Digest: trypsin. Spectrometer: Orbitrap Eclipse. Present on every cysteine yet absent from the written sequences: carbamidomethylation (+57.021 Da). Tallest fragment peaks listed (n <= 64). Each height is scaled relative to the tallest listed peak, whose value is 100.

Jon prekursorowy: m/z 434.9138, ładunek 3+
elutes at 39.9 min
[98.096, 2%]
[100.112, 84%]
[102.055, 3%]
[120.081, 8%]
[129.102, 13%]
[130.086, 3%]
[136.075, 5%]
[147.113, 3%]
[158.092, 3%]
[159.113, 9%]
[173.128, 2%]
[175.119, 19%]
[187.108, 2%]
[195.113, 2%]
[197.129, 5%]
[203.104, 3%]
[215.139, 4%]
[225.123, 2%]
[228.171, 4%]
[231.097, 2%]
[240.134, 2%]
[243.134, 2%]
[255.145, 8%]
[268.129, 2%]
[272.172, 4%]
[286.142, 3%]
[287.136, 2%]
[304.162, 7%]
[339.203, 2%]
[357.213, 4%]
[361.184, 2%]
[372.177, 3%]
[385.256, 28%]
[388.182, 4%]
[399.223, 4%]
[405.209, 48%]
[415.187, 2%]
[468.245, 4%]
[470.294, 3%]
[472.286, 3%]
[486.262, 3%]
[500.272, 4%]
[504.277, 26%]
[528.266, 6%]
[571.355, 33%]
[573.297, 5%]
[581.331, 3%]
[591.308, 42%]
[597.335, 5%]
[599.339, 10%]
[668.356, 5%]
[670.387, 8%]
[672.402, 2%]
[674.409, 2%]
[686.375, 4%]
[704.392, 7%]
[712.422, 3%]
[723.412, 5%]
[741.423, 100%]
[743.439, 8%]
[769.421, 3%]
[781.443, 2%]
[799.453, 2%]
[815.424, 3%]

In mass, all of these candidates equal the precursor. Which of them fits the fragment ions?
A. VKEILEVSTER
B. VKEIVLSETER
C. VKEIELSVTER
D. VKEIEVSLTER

Select C (VKEIELSVTER). The b and y ions that match come to 8 for A, 6 for B, 12 for C and 8 for D.

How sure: very strong, 99%
Annotation: imm. E (102.055), y1-NH3 (158.092), y1 (175.119), b2 (228.171), y2-NH3 (287.136), y2 (304.162), b3-H2O (339.203), b3 (357.213), internal EIE (372.177), y3-NH3 (388.182), y3 (405.209), b4 (470.294), y4-H2O (486.262), internal KEIE (500.272), y4 (504.277), y5-H2O (573.297), b5-H2O (581.331), y5 (591.308), b5 (599.339), y6-H2O (686.375), y6 (704.392), b6 (712.422), b7-H2O (781.443), b7 (799.453), y7-H2O (815.424)